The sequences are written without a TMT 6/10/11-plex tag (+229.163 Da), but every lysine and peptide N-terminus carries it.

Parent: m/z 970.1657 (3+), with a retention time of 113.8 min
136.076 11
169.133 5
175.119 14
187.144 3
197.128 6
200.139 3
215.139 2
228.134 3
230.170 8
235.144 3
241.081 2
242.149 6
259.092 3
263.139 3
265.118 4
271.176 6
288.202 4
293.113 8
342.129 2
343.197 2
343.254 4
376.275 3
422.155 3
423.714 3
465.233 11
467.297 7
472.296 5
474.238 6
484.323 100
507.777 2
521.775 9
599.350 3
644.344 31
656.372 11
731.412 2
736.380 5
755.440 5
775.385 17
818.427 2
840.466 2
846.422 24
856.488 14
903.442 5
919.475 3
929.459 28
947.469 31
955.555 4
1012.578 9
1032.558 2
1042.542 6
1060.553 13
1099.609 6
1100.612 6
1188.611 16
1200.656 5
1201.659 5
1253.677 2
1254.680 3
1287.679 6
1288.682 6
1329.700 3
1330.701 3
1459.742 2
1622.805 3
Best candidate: LEGDMATIQVYEETSGVTVGDPVLR
Conf.: 0.99
Mods: only the fixed ones | Chemical formula: C123[13C]4H207N30[15N]O44S | Mass error: +0.5 ppm | Cleavages seen: 21 of 24 | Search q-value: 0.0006 | Measured neutral mass: 2907.475 Da
Interpreted peaks: 136.076 = Imm-Y, 169.133 = PV-CO internal, 175.119 = y1, 187.144 = TI-CO internal, 197.128 = PV internal, 200.139 = QV-CO internal, 215.139 = TI internal, 228.134 = QV internal, 230.170 = cleaved tag, 235.144 = VY-CO internal, 241.081 = EE-H2O internal, 242.149 = IQ internal, 259.092 = EE internal, 263.139 = VY internal, 265.118 = YE-CO internal, 271.176 = y2-NH3, 288.202 = y2, 293.113 = YE internal, 343.197 = TIQ internal, 343.254 = b1, 422.155 = YEE internal, 467.297 = y4-NH3, 472.296 = b2, 484.323 = y4, 599.350 = y5, 644.344 = b4, 656.372 = y6, 755.440 = y7, 775.385 = b5, 818.427 = a6, 846.422 = b6, 856.488 = y8, 919.475 = a7, 929.459 = b7-H2O, 947.469 = b7, 955.555 = y9, 1012.578 = y10, 1032.558 = a8, 1042.542 = b8-H2O, 1060.553 = b8, 1099.609 = y11, 1100.612 = y11+i, 1188.611 = b9, 1200.656 = y12, 1201.659 = y12+i, 1287.679 = b10, 1288.682 = b10+i, 1329.700 = y13, 1330.701 = y13+i

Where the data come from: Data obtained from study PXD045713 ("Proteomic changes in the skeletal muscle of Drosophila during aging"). Sample source (organism): Drosophila melanogaster. Recorded for this sample: run type: fraction series; strain: w1118; material: thorax (skeletal muscle), male; mixed conditions: age 1 week and 8 weeks; fraction: 7. Enzyme: trypsin. Data were collected with HCD fragmentation on Orbitrap Fusion.